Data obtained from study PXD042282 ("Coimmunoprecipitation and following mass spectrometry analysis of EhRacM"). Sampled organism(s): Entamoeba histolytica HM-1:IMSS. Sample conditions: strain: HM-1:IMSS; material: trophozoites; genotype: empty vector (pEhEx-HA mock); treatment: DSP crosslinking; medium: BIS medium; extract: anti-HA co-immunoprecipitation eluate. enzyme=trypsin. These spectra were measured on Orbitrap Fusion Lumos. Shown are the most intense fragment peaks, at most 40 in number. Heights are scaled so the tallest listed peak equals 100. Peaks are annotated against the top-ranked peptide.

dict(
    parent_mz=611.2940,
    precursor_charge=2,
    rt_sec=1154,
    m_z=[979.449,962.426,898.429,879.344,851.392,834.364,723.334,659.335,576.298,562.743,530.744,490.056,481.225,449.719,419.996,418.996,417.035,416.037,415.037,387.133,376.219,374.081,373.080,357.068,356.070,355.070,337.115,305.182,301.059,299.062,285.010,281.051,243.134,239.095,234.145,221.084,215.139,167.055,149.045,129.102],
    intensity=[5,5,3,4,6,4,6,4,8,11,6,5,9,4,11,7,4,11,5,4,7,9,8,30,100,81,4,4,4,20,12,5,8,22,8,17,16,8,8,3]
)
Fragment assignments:
y1-H2O+: 129.102
a2+: 215.139
y2+: 234.145
b2+: 243.134
y3+: 305.182
y4+: 376.219
y9-H2O++: 481.225
y6+: 576.298
y7-CH4SO+: 659.335
y7+: 723.334
y8-NH3+: 834.364
y8+: 851.392
y9-NH3+: 962.426
y9+: 979.449
Matches:
1. LEQQM(+15.99)AEAASK [very strong, 99%]
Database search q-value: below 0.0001
Neutral mass: 1220.573 Da
Residues whose order the peaks leave open: L1-E2, A6-E7, S10-K11